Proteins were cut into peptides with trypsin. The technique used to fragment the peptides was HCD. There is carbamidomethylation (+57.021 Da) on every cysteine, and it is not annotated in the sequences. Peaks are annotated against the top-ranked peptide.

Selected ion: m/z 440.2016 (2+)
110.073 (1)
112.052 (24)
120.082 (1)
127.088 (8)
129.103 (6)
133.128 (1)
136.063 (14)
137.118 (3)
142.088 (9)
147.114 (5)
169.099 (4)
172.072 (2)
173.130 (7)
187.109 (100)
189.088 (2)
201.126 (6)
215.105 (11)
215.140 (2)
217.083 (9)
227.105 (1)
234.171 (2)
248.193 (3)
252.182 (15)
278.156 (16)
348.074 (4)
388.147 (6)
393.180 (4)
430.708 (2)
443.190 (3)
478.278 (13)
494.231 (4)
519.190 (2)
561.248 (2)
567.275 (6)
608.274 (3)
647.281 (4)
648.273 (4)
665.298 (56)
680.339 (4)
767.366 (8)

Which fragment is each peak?
y1 147.114
y2 278.156
y3 393.180
y4 494.231
y5 608.274
y6 665.298
b2 215.105
y1-H2O 129.103
y6-H2O 647.281
y6-NH3 648.273
a2 187.109
int. GN 172.072
int. TD-CO 189.088
int. TD 217.083
int. GNTD 388.147

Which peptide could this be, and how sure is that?
DVGNTDMK (confident)

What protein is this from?
Transcription elongation factor A protein 2 (TCEA2, Q15560), residues 177 to 184.

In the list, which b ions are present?
b2.

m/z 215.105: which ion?
m/z: 215.105 | Ion: b2 | Description: the first 2 residues (DV), charge 1+